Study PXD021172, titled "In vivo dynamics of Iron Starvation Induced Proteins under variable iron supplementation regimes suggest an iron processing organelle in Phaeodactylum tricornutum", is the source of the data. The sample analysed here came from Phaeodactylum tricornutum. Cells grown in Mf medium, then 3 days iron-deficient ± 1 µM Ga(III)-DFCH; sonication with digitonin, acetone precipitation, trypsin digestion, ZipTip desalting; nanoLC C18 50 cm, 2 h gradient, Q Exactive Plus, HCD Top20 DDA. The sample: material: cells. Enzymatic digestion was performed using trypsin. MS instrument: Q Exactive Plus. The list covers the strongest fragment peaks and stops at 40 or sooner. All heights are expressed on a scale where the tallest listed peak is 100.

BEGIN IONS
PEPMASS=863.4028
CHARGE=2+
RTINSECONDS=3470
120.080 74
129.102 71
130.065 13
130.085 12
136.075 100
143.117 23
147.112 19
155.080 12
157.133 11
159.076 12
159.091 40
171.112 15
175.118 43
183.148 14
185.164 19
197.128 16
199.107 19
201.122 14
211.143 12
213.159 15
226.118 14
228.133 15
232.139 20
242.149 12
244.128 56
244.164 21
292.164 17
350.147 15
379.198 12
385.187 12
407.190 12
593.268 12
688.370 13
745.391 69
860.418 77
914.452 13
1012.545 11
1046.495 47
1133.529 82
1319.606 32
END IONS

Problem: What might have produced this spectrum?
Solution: SGVYWSWN[+0.9840]GGAQTVGR
Probability correct: 0.99

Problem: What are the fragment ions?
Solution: immonium Y at 136.075, immonium W at 159.091, y1 at 175.118, TV internal at 201.122, b3-H2O at 226.118, y2 at 232.139, b3 at 244.128, YW internal at 350.147, a4 at 379.198, b4 at 407.190, b5 at 593.268, y7 at 688.370, y8 at 745.391, y9 at 860.418, y10 at 1046.495, y11 at 1133.529, y12 at 1319.606